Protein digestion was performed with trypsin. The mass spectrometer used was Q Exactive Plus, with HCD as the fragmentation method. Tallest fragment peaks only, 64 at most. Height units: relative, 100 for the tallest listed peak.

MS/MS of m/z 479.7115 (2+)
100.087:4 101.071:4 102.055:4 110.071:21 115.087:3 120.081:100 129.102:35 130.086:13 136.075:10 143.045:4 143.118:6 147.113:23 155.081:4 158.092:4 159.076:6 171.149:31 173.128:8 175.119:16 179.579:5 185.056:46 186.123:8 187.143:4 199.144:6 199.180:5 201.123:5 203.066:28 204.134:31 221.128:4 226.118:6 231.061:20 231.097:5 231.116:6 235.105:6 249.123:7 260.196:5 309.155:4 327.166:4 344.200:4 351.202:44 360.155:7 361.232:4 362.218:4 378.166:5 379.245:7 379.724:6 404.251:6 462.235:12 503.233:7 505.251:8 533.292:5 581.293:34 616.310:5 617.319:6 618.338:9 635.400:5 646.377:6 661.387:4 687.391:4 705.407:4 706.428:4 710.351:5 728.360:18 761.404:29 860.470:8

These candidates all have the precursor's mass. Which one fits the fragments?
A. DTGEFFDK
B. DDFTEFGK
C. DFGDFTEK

B. b and y ions with a match: 1 for A, 6 for B and 1 for C.

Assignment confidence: confident
Matched peaks: {"y1": 147.113, "y2": 204.134, "y3": 351.202, "y5": 581.293, "y6": 728.360, "b2": 231.061, "y1-18": 129.102, "y1-17": 130.086, "y2-18": 186.123, "y4-18": 462.235, "y6-18": 710.351, "a2": 203.066, "int FT-28": 221.128, "int TE": 231.097, "int FT": 249.123, "int FTE-18": 360.155, "int FTE": 378.166, "imm(E)": 102.055, "imm(F)": 120.081}